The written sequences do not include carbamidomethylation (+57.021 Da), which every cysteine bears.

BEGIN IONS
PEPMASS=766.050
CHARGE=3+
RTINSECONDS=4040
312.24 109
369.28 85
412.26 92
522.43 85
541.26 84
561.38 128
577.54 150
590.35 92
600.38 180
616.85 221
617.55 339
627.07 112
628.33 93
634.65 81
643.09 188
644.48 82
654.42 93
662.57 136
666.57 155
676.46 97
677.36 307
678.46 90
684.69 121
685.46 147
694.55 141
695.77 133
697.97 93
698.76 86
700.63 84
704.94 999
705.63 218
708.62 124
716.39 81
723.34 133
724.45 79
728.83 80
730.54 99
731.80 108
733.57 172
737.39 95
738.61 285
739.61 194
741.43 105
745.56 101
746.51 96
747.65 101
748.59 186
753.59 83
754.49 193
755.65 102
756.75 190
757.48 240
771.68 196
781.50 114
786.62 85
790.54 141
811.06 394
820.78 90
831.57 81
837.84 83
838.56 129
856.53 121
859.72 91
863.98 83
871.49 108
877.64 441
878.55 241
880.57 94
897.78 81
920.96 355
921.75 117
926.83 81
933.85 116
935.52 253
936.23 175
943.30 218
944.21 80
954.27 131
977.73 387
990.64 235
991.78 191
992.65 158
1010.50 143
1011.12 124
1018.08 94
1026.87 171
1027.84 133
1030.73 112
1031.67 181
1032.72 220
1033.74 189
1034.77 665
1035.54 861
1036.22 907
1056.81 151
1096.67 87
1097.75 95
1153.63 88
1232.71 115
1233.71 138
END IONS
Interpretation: LLSLDNVFNRDEM(+15.99)ATWLSR (near certain)
PTMs: oxidation on M13
Molecular formula: C100H158N28O32S
Monoisotopic mass: 2295.1318 Da
Matched intensity: 14%
Protein's organism: Cutibacterium granulosum
Measured neutral mass: 2295.128 Da
Residues the ladder does not order: S3-L4, N6-V7, N9-E12, A14-T15, W16-L17, S18-R19
Fragment annotation:
561.38 → y4
697.97 → y11++
733.57 → y6
737.39 → b7-H2O
771.68 → y12++
877.64 → y14++
880.57 → y7
935.52 → y15++
1018.08 → b17++
1035.54 → y17++

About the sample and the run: Material from Cutibacterium granulosum DSM 20700 was analysed. For digestion, trypsin was used. Tandem mass spectra were obtained on Orbitrap Fusion Lumos by means of CID fragmentation. Fragment m/z values are accurate only to about 0.5.